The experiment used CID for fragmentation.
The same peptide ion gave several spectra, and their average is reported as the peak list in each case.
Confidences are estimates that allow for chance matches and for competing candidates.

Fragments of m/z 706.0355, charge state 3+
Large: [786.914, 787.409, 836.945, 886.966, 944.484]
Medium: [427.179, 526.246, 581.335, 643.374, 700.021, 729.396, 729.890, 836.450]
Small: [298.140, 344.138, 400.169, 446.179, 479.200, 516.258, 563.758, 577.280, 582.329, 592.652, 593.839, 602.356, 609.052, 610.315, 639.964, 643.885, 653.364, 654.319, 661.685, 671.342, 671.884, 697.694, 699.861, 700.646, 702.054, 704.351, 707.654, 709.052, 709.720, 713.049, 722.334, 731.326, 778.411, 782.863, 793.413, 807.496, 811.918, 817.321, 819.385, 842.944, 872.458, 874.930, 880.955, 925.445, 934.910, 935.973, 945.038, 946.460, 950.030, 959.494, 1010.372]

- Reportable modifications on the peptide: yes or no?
  Yes (deamidation on N7).

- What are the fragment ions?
  y5 = 581.34; y7 = 807.50; y10^2+ = 593.84; y11^2+ = 643.37; y12^2+ = 671.88; y13^2+ = 729.40; y14^2+ = 786.91; y15^2+ = 836.45; y16^2+ = 886.97; y17^2+ = 944.48; b3 = 344.14; y17-NH3^2+ = 935.97; b4-H2O = 427.18; b5-H2O = 526.25; precursor-H2O^3+ = 700.02; y5 iso1 = 582.33; y11^2+ iso1 = 643.89; y13^2+ iso1 = 729.89; y14^2+ iso1 = 787.41; y15^2+ iso1 = 836.95

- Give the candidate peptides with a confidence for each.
  DLDTVDN[Deamidated]GVIEHLLPSLHK (99%)

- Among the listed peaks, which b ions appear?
  b3.

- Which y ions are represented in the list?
  y5, y7, y10, y11, y12, y13, y14, y15, y16 and y17.

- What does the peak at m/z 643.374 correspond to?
  What appears at m/z 643.374 is y11^2+, namely the last 11 residues (VIEHLLPSLHK), charge 2+.